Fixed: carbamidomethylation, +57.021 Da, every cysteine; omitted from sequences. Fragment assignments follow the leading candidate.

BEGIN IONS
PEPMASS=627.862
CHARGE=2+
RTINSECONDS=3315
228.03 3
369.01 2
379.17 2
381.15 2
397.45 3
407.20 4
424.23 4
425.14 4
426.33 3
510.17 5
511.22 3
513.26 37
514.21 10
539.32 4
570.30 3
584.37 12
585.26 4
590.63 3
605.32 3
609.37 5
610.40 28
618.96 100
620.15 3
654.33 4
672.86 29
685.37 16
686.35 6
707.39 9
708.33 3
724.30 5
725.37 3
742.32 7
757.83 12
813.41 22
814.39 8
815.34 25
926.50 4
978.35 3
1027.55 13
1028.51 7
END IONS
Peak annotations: 513.26 = y4, 584.37 = y5 +A, 685.37 = y6 +T, 813.41 = y7 +Q, 407.20 = y7^2+, 926.50 = y8 +I, 1027.55 = y9 +T, 228.03 = b2 +QV, 570.30 = b5 +TIQ, 742.32 = b7 +TA, 424.23 = b4-H2O, 425.14 = b4-NH3, 654.33 = b6-NH3, 724.30 = b7-H2O, 618.96 = prec-H2O^2+, 514.21 = y4 isotope, 585.26 = y5 isotope, 686.35 = y6 isotope, 814.39 = y7 isotope, 1028.51 = y9 isotope
Candidate: QVTIQTAPQIR 0.99
Modifications: none
Elemental formula: C54H95N17O17
Calculated mass: 1253.7092 Da
Intensity explained: 64%
Bonds covered: 6 of 10
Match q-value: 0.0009
Taxon: Thermaerobacillus caldiproteolyticus
Order not fixed by the main ion series: Q1-V2, P8-R11

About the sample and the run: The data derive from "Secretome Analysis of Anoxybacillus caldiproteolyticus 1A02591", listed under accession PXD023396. The specimen is from Thermaerobacillus caldiproteolyticus. Sample conditions: strain: 1A02591; material: culture supernatant (secretome); medium: casein medium (0.3% casein, 0.2% yeast extract, artificial seawater, pH 7.5); time: 12 h growth at 55°C; extract: TCA/acetone precipitated proteins, trypsin digest; genome: JAEILW000000000. Proteolytic enzyme: trypsin. Instrument and fragmentation method: LTQ Orbitrap Elite, CID. The fragment scans are low resolution (about ±0.5 m/z).